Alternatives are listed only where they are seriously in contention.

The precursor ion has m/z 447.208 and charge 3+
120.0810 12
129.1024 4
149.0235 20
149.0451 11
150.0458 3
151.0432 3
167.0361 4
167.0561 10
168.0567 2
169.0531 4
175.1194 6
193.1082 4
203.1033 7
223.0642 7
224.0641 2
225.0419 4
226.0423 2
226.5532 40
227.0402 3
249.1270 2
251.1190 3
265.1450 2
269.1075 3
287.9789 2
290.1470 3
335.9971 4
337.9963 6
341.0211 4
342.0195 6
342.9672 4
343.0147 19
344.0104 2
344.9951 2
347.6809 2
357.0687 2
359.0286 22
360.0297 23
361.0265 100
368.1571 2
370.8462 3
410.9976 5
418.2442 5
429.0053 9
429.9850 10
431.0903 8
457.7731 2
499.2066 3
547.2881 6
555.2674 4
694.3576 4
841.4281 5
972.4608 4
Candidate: TEHMFFEKDR [very high]
Modified residues: none
Monoisotopic mass: 1338.6027 Da
Share of listed intensity explained: 15%
Bonds covered: 8 of 9
Protein: Pyruvate, phosphate dikinase (SAMN02745226_00613, A0A1M7S7Q3)
Residues: 568-577
Protein's organism: Fervidobacterium gondwanense
Order taken from the database: T1-E2
Explained peaks: 120.0810 = immonium F | 203.1033 = a2 | 175.1194 = y1 | 547.2881 = y4 | 841.4281 = y6 | 418.2442 = y3 | 694.3576 = y5 | 972.4608 = y7 | 555.2674 = y8++ | 499.2066 = b4 | 290.1470 = y2 | 347.6809 = y5++ | 368.1571 = b3 | 265.1450 = y4-H2O++

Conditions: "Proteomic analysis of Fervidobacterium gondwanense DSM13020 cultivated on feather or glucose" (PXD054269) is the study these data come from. The sample comes from Fervidobacterium gondwanense DSM 13020. The study asks which enzymes thermophilic Fervidobacterium strains use to degrade feather keratin, comparing cells grown on chicken feather or glucose as sole carbon source. This dataset covers the non-keratinolytic strain F. gondwanense DSM 13020, used as a negative control, with both cellular proteome and exoproteome analysed by label-free shotgun proteomics. Sample conditions: strain: DSM 13020; genome: CP126501. The protease used was trypsin. These spectra were measured on Orbitrap Exploris 480.